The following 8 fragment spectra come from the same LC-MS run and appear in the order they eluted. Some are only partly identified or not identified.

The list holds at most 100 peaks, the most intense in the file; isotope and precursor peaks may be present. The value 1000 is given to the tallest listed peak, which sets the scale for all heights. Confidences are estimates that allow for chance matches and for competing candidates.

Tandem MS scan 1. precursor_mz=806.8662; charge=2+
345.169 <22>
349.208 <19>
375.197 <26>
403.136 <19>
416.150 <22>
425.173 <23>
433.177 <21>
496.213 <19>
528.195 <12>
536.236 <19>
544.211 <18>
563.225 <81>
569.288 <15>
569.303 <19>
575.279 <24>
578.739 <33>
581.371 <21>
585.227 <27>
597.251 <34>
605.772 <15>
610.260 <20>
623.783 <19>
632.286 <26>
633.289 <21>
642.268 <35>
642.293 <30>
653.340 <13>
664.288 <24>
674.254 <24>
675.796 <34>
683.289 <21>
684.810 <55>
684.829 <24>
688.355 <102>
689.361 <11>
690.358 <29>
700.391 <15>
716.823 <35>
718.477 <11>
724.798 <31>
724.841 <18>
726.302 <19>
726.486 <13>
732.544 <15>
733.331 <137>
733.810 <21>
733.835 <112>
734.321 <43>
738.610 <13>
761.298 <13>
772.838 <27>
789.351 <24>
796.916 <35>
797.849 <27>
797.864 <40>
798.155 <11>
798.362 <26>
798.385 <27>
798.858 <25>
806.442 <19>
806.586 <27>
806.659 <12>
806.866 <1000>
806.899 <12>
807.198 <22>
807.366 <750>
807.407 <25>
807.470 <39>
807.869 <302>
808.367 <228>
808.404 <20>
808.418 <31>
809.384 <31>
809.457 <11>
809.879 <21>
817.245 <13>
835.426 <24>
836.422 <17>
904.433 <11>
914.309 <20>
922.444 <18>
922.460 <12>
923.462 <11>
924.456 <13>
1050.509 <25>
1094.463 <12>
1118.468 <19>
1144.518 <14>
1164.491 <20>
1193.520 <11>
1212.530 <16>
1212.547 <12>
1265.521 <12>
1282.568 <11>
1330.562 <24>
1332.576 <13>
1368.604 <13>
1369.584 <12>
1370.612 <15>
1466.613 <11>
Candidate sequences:
* FPSAC[+57.0215]QSFTHTTTK [99%]
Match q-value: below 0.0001
Annotated peaks:
* 349.208 = y3
* 544.211 = internal-PSAC[+57.0215]Q
* 563.225 = b5
* 569.303 = y5-18
* 597.251 = y10-17^2
* 605.772 = y10^2
* 632.286 = y11-18^2
* 674.254 = b6-17
* 675.796 = y12-18^2
* 683.289 = b12^2
* 684.810 = y12^2
* 688.355 = y6
* 689.361 = y6 isotope
* 724.798 = b13-18^2
* 733.331 = y13^2
* 733.810 = b13^2
* 733.835 = y13^2 isotope
* 761.298 = b7-17
* 797.864 = precursor-18^2
* 798.362 = precursor-18^2 isotope
* 798.858 = precursor-18^2 2nd isotope
* 806.866 = precursor^2
* 807.366 = precursor^2 isotope
* 807.869 = precursor^2 2nd isotope
* 808.367 = precursor^2 3rd isotope
* 835.426 = y7
* 836.422 = y7 isotope
* 904.433 = y8-18
* 922.460 = y8
* 923.462 = y8 isotope
* 1050.509 = y9
* 1193.520 = y10-17
* 1368.604 = y12
* 1466.613 = b13

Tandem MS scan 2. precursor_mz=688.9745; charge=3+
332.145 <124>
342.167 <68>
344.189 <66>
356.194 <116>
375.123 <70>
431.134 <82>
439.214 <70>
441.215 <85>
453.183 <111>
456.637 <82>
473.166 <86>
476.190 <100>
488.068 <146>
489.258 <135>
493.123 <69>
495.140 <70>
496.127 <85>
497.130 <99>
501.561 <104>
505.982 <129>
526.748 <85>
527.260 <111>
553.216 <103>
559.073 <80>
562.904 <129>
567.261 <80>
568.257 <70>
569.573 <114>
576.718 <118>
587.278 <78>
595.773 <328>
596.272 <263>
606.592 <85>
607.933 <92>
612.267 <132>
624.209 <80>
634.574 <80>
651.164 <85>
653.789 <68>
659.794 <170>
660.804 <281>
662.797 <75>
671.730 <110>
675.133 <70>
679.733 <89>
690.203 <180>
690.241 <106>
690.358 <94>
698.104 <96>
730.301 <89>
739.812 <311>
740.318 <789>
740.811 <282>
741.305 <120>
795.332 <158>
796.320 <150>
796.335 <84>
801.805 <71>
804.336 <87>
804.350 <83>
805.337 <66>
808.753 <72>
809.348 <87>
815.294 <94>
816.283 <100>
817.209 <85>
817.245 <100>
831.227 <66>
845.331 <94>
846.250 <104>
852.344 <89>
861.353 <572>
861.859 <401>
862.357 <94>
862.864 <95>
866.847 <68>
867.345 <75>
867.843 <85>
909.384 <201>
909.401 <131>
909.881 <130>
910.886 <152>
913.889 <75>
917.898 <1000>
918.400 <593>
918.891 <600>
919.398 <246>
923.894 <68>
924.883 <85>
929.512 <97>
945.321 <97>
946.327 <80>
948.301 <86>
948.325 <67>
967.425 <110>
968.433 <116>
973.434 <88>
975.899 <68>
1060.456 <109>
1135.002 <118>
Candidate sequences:
* MVLNEC[+57.0215]QGGSC[+57.0215]IQRPC[+57.0215]R [90%]
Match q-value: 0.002
Annotated peaks:
* 441.215 = b4-17
* 567.261 = y9^2
* 587.278 = b5
* 595.773 = y10^2
* 596.272 = y10^2 isotope
* 612.267 = y15^3
* 659.794 = y11^2
* 739.812 = y12^2
* 795.332 = y13-18^2
* 804.336 = y13^2
* 852.344 = y14-18^2
* 861.353 = y14^2
* 861.859 = y14^2 isotope
* 862.357 = y14^2 2nd isotope
* 862.864 = y14^2 3rd isotope
* 909.384 = y15-17^2
* 909.881 = y15-17^2 isotope
* 917.898 = y15^2
* 918.400 = y15^2 isotope
* 967.425 = y16^2

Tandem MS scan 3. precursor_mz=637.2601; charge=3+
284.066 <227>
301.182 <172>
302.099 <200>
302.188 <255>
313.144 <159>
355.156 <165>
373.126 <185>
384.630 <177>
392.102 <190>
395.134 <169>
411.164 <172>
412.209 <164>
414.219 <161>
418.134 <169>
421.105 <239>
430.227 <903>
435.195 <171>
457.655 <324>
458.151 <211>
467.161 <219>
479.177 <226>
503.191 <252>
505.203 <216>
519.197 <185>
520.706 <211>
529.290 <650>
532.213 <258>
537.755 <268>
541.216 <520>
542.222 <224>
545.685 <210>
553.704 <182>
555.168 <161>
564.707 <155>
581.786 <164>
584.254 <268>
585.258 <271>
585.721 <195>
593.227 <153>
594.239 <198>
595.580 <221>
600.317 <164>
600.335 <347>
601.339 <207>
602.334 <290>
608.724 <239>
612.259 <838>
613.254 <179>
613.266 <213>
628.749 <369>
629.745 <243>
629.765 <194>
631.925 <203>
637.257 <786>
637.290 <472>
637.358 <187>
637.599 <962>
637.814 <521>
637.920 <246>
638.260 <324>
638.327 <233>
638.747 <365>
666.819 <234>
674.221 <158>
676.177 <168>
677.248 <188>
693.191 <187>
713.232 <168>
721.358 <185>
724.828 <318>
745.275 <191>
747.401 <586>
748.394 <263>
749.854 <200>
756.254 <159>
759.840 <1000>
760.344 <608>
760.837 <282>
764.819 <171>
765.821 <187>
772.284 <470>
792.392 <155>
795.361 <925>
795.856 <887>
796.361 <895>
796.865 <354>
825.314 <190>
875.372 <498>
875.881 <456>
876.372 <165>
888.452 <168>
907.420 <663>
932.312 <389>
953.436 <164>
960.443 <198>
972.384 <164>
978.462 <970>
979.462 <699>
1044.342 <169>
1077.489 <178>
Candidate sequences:
* C[+57.0215]C[+57.0215]AADDKE[-18.0106]AC[+57.0215]FAVEGPK [80%]
* C[+57.0215]C[+57.0215]AADD[-18.0106]KEAC[+57.0215]FAVEGPK [5%]
* other [15%]
Annotated peaks for the first candidate:
* 301.182 = y3
* 355.156 = internal-DKE[-18.0106]
* 392.102 = b3
* 412.209 = y4-18
* 418.134 = internal-C[+57.0215]AAD
* 430.227 = y4
* 457.655 = b8-18^2
* 529.290 = y5
* 600.335 = y6
* 601.339 = y6 isotope
* 637.257 = precursor^3
* 666.819 = y12^2
* 693.191 = b6
* 747.401 = y7
* 759.840 = y14^2
* 760.344 = y14^2 isotope
* 795.361 = y15^2
* 795.856 = y15^2 isotope
* 796.361 = y15^2 2nd isotope
* 796.865 = y15^2 3rd isotope
* 825.314 = b15-17^2
* 875.372 = y16^2
* 875.881 = y16^2 isotope
* 907.420 = y8
* 932.312 = b8
* 960.443 = y9-18
* 978.462 = y9
* 979.462 = y9 isotope

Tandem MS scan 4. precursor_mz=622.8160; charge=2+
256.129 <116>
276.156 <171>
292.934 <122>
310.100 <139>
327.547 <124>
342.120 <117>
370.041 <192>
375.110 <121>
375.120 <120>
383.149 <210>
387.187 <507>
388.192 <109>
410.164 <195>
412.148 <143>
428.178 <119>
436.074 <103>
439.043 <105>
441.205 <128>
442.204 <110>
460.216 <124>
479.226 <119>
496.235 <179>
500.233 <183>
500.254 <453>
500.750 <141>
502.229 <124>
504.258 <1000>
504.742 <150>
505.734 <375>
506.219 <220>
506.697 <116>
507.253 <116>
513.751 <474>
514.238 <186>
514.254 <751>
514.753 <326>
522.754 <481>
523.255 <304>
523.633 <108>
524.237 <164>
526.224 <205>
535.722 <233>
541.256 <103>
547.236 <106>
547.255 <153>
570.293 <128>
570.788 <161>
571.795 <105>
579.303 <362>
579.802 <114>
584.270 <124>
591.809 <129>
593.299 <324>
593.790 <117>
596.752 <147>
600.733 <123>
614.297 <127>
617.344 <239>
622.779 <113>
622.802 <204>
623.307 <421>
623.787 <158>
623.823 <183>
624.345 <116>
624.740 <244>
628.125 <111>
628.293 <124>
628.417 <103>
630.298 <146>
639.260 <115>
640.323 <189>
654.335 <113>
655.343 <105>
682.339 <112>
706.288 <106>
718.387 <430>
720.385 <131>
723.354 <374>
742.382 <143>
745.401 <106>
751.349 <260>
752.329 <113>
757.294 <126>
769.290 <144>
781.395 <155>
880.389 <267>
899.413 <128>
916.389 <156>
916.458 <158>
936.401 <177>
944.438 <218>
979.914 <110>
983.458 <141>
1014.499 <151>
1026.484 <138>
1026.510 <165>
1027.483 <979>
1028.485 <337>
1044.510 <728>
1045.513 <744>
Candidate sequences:
* SLQT[-18.0106]DTIVEEK [50%]
* SLQTD[-18.0106]TIVEEK [35%]
Annotated peaks for the first candidate:
* 276.156 = y2
* 387.187 = y3-18
* 388.192 = y3-18 isotope
* 428.178 = internal-QT[-18.0106]DT
* 504.258 = y4
* 513.751 = y9-18^2
* 514.254 = y9-17^2
* 514.753 = y9-17^2 isotope
* 522.754 = y9^2
* 523.255 = y9^2 isotope
* 570.293 = y10-18^2
* 570.788 = y10-17^2
* 579.303 = y10^2
* 579.802 = y10^2 isotope
* 614.297 = precursor-17^2
* 617.344 = y5
* 628.293 = b6
* 718.387 = y6
* 723.354 = b7-18
* 916.458 = y8
* 1026.510 = y9-18
* 1027.483 = y9-17
* 1028.485 = y9-17 isotope
* 1044.510 = y9
* 1045.513 = y9 isotope

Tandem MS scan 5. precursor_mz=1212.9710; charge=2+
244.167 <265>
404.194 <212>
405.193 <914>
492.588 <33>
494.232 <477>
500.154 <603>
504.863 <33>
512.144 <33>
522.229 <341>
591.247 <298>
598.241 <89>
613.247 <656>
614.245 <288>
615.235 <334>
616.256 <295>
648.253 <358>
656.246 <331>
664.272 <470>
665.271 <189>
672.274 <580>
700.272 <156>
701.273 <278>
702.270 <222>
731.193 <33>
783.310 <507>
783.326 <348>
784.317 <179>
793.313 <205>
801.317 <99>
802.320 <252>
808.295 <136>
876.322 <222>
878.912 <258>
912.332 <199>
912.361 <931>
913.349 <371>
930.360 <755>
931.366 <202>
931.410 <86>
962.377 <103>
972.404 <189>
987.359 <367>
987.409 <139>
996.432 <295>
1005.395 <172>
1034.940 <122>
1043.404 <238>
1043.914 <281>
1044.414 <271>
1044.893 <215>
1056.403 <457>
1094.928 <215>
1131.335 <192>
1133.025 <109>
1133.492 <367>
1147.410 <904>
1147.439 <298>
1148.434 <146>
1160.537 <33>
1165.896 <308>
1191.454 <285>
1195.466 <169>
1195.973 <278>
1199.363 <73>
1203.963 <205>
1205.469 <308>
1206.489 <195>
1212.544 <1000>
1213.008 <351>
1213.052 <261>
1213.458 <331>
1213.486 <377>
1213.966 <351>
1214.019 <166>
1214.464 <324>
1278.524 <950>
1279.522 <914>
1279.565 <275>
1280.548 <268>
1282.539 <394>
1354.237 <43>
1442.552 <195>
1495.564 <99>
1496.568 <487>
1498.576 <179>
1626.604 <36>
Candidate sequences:
* C[+39.9949]PVC[+57.0215]LSTEGC[+57.0215]PEGTTEEMC[+57.0215]PK [70%]
* other [30%]
Annotated peaks:
* 244.167 = y2
* 404.194 = y3
* 500.154 = b4
* 591.247 = y10^2
* 613.247 = b5
* 614.245 = b5 isotope
* 664.272 = y5
* 665.271 = y5 isotope
* 672.274 = a6
* 700.272 = b6
* 783.310 = b7-18
* 784.317 = b7-18 isotope
* 793.313 = y6
* 801.317 = b7
* 912.361 = b8-18
* 930.360 = b8
* 931.366 = b8 isotope
* 1043.404 = y18^2
* 1043.914 = y18^2 isotope
* 1044.414 = y18^2 2nd isotope
* 1147.410 = b10
* 1203.963 = precursor-18^2
* 1278.524 = y11
* 1279.522 = y11 isotope
* 1495.564 = y13

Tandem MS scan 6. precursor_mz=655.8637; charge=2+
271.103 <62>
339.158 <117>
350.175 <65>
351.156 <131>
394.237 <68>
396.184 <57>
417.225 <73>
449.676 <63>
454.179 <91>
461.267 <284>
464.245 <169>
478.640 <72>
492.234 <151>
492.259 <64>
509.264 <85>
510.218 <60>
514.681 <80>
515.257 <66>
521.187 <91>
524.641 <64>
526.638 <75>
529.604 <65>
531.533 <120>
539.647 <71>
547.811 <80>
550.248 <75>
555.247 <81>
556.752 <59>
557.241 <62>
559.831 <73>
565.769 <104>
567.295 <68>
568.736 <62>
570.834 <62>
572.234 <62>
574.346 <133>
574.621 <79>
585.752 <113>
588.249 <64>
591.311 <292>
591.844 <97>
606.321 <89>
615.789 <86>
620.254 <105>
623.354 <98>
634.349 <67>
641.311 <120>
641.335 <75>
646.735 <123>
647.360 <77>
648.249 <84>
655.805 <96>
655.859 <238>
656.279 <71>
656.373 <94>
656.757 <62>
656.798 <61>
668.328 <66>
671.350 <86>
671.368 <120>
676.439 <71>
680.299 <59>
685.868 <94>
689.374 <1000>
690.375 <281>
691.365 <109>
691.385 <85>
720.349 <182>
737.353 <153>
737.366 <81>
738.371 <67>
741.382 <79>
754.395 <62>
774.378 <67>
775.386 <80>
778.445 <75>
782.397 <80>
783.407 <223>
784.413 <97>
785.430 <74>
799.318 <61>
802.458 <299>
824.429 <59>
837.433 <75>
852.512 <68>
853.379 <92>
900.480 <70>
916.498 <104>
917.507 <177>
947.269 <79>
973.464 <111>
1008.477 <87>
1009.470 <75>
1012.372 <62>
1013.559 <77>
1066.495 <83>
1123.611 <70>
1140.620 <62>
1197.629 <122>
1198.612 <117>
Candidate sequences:
* LGQ[-17.0265]LNIDISNIK [60%]
* LGQLN[-17.0265]IDISNIK [10%]
* other [30%]
Annotated peaks for the first candidate:
* 396.184 = internal-GQ[-17.0265]LN
* 461.267 = y4
* 492.234 = b5-17
* 509.264 = b5
* 574.346 = y5
* 655.859 = precursor^2
* 671.368 = y6-18
* 689.374 = y6
* 690.375 = y6 isotope
* 720.349 = b7-17
* 737.366 = b7
* 738.371 = b7 isotope
* 785.430 = y7-17
* 802.458 = y7
* 916.498 = y8
* 1140.620 = y10
* 1197.629 = y11

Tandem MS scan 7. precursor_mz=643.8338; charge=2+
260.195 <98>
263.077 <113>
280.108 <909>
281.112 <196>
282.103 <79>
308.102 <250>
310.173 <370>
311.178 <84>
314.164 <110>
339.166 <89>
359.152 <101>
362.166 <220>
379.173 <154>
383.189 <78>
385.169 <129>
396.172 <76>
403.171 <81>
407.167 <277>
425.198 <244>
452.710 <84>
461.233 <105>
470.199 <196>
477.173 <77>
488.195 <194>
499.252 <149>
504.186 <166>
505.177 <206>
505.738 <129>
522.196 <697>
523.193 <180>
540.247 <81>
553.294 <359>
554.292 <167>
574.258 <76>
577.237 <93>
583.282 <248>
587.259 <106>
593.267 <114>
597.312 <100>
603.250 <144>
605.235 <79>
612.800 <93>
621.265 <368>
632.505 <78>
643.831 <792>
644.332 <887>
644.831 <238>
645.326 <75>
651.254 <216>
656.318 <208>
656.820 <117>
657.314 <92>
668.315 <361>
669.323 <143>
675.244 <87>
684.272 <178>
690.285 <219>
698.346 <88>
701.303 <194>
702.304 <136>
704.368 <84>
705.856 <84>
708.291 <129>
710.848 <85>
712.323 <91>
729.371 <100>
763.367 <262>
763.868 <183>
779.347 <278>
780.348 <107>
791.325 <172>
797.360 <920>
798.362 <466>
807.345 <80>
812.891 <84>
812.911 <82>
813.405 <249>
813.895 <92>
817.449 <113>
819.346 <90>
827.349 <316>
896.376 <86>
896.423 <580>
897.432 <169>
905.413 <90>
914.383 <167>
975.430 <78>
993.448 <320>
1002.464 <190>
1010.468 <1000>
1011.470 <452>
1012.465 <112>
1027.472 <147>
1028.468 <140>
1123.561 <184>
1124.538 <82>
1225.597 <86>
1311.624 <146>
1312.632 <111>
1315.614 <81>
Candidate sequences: no peptide assigned

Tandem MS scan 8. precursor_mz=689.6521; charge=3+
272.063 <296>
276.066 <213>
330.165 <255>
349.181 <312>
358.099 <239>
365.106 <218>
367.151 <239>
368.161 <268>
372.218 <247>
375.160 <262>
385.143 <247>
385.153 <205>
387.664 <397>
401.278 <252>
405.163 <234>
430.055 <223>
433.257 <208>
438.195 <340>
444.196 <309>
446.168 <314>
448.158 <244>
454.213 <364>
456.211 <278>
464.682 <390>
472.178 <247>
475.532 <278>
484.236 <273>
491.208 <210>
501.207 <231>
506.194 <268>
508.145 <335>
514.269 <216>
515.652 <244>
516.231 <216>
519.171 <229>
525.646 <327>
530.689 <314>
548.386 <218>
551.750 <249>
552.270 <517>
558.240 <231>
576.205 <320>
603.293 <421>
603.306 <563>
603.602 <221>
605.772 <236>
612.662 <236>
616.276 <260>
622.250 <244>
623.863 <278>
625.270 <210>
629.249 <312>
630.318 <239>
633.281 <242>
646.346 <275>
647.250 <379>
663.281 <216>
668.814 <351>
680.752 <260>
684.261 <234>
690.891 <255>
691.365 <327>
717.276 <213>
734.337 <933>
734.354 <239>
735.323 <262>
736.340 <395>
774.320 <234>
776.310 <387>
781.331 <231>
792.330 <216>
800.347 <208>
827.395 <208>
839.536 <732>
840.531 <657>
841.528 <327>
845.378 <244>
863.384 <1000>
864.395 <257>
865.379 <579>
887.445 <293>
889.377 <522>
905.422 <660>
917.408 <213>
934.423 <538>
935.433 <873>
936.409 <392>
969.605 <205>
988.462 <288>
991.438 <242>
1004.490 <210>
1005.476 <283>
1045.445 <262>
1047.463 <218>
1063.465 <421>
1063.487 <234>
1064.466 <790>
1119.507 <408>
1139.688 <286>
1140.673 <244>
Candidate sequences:
* EC[+57.0215]LMSK[+43.0058]LVEAEMDGAAAAK [40%]
* other [60%]
Annotated peaks:
* 385.153 = b3-18
* 387.664 = b6-18^2
* 603.306 = y7
* 734.354 = y8
* 774.320 = b6-18
* 781.331 = b13-18^2
* 792.330 = b6
* 845.378 = y9-18
* 863.384 = y9
* 905.422 = b7
* 917.408 = y10-17
* 934.423 = y10
* 1004.490 = b8
* 1045.445 = y11-18
* 1063.465 = y11

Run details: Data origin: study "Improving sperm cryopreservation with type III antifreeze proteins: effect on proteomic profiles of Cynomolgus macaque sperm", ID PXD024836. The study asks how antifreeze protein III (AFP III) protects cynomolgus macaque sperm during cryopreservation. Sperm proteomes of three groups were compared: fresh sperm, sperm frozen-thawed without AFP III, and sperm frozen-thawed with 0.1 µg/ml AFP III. Conditions of this sample: organism: Macaca fascicularis; material: sperm. The digestion used trypsin. The measurements were made on timsTOF Pro.